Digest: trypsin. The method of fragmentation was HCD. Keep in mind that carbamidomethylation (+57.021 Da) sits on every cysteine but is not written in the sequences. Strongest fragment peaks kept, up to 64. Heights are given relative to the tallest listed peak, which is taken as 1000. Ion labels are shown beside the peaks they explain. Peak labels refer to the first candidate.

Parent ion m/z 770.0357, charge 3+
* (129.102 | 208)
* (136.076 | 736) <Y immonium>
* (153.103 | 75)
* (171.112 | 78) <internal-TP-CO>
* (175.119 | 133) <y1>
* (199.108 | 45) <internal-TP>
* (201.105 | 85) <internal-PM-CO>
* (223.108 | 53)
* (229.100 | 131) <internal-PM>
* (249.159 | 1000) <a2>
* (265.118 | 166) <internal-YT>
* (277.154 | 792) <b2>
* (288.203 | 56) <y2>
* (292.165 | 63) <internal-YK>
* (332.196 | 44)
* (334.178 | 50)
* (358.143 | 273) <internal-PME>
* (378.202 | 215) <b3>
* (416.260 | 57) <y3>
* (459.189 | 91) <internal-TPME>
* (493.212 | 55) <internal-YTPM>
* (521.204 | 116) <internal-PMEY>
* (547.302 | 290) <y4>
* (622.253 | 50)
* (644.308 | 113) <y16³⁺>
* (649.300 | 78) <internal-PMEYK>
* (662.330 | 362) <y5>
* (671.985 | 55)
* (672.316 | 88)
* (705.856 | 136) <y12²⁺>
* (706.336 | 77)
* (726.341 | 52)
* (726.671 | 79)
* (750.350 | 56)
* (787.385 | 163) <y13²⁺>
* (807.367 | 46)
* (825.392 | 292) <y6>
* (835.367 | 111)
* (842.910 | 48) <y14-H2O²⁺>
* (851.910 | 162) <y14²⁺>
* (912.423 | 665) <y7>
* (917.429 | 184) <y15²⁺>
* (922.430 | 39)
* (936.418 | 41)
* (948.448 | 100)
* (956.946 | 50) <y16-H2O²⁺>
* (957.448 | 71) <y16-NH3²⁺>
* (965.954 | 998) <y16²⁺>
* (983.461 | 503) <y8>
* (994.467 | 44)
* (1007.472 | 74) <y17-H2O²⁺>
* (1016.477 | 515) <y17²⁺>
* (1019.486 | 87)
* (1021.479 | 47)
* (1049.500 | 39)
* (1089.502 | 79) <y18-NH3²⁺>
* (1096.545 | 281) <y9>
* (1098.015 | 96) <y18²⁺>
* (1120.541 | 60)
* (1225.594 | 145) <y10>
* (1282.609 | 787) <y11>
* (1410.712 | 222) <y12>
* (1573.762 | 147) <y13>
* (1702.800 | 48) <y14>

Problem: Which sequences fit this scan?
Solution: IYTPMEYKGELASYDMQLR (0.99)